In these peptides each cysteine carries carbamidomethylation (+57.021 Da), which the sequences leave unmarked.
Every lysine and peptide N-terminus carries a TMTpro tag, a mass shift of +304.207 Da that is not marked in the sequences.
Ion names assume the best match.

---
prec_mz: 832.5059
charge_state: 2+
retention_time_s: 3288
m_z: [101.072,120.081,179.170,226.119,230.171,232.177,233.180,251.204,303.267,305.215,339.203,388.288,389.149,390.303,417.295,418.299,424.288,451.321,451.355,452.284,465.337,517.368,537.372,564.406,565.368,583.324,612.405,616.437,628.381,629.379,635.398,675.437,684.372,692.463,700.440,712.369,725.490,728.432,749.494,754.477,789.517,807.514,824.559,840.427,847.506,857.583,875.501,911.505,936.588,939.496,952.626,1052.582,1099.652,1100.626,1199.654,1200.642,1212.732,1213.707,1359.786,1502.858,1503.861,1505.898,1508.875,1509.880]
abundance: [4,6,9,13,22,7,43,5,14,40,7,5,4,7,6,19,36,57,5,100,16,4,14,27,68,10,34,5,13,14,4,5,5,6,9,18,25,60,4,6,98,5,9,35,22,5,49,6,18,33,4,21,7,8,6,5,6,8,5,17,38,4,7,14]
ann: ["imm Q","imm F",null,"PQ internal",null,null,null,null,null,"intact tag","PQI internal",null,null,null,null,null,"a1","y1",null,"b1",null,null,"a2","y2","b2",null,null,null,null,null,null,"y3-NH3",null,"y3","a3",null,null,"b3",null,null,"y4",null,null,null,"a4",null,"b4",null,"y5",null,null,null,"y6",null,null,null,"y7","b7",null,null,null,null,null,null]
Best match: FIYFPQIK - firm, 99%
PTMs: only the fixed ones | Molecular formula: C71[13C]14H128N12[15N]4O17 | Bond coverage: 7 of 7 | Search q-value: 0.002 | From protein: Abasic site processing protein HMCES (HMCES, Q96FZ2) | Protein positions: 141-148 | Organism: Homo sapiens | Neutral mass: 1662.997 Da | Residues whose order the peaks leave open: none

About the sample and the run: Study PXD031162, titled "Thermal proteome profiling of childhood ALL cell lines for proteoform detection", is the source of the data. The sample comes from Homo sapiens. Thermal proteome profiling of 20 childhood B cell precursor acute lymphoblastic leukemia cell lines was used to detect functional proteoform groups from peptide melting curves and to link proteoform thermal stability to drug sensitivity. Each TMTpro 16-plex set combines eight heating temperatures (41–63 °C) of two cell lines and was deeply fractionated by HiRIEF before LC-MS/MS. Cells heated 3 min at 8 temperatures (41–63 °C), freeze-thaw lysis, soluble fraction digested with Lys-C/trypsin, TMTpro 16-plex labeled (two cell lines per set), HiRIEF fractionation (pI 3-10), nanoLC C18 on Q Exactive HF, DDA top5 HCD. Conditions of this sample: material: cells; health: childhood B cell precursor acute lymphoblastic leukemia; extract: soluble protein after heat treatment; fraction: 56. Proteins were digested with trypsin. Acquisition: HCD on Q Exactive HF.